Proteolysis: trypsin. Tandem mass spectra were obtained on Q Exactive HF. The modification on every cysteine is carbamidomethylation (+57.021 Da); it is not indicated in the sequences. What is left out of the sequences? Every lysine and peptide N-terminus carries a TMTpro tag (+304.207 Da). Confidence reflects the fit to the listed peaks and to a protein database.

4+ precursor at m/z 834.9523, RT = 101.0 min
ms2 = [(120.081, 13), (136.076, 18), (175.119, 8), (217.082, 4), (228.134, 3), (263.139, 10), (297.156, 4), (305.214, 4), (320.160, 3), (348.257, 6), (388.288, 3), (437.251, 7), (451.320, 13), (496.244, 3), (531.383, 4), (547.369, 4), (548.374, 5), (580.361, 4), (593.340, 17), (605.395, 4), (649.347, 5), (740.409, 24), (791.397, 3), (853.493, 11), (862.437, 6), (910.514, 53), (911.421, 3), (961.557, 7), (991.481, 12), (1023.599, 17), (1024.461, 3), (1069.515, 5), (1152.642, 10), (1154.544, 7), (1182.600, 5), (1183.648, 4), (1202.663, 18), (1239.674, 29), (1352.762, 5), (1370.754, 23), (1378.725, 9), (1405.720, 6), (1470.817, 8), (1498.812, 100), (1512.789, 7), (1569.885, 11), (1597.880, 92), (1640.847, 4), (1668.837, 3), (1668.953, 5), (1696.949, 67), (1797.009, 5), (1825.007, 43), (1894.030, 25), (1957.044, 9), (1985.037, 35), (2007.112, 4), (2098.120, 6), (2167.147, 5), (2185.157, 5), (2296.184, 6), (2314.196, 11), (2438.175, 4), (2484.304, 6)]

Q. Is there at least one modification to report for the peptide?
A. Negative.

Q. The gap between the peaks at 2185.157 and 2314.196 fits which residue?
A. Observed difference: 129.039. Matching residue: glutamate (E). Residue mass: 129.043.

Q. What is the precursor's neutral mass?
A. The neutral mass is 3335.780 Da, from (m/z − 1.00728) × 4.

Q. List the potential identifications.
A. NCLLRPGSPAQVVQCISELGIFGVYVR
Probability correct: 0.99

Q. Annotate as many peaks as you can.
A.
- 175.119: y1
- 437.251: y3
- 593.340: y5
- 740.409: y6
- 853.493: y7
- 910.514: y8
- 1023.599: y9
- 1152.642: y10
- 1239.674: y11
- 1352.762: y12
- 1512.789: y13
- 1640.847: y14
- 961.557: b5
- 1202.663: b8
- 1370.754: b10
- 1498.812: b11
- 1597.880: b12
- 1696.949: b13
- 1825.007: b14
- 1985.037: b15
- 2098.120: b16
- 2185.157: b17
- 2314.196: b18
- 2484.304: b20
- 2167.147: b17-H2O
- 2296.184: b18-H2O
- 1470.817: a11
- 1569.885: a12
- 1668.953: a13
- 1797.009: a14
- 1957.044: a15
- 217.082: SE internal
- 228.134: QV internal
- 263.139: VY internal
- 297.156: PAQ internal
- 320.160: GVY internal
- 120.081: imm(F)
- 136.076: imm(Y)
- 305.214: cleaved tag

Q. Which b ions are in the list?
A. b5, b8, b10, b11, b12, b13, b14, b15, b16, b17, b18 and b20.